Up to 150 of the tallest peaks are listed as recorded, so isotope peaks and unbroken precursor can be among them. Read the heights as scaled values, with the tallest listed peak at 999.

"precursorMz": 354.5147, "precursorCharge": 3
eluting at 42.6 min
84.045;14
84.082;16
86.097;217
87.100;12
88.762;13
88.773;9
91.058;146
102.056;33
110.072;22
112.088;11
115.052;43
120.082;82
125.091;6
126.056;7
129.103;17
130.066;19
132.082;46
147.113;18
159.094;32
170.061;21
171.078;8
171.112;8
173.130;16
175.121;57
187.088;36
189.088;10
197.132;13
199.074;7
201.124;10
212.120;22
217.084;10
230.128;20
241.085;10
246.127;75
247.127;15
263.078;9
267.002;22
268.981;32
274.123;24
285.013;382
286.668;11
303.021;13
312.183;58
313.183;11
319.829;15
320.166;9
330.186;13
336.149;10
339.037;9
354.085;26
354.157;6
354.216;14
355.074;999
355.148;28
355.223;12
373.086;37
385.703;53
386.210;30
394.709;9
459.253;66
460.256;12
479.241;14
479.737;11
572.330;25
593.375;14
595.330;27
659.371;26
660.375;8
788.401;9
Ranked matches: {"SWESLFHR": "98%"}
Intensity explained: 31% | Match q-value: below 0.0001 | Precursor neutral mass: 1060.522 Da | Residues the ladder does not order: S1-W2
Peak annotations: 84.05 [immonium E-H2O]; 86.10 [immonium L/I]; 87.10 [immonium L/I iso1]; 102.06 [immonium E]; 110.07 [immonium H]; 112.09 [immonium R-NH3]; 120.08 [immonium F]; 159.09 [immonium W]; 173.13 [internal-SL-CO]; 175.12 [y1]; 189.09 [internal-ES-CO]; 199.07 [internal-ES-H2O]; 201.12 [internal-SL]; 217.08 [internal-ES]; 230.13 [y3^2]; 246.13 [a2]; 274.12 [b2]; 286.67 [y4^2]; 312.18 [y2]; 313.18 [y2 iso1]; 330.19 [y5^2]; 385.70 [y6-H2O^2]; 394.71 [y6^2]; 459.25 [y3]; 460.26 [y3 iso1]; 479.24 [y7-NH3^2]; 572.33 [y4]; 659.37 [y5]; 660.38 [y5 iso1]; 788.40 [y6]

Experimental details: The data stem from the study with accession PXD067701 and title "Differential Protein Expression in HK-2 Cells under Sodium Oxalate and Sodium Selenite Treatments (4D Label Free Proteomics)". In terms of species, the sample is from Homo sapiens. Sample details: strain: HK-2; material: cells. Digestion protease: trypsin. Instrument: Q Exactive (fragmentation by HCD).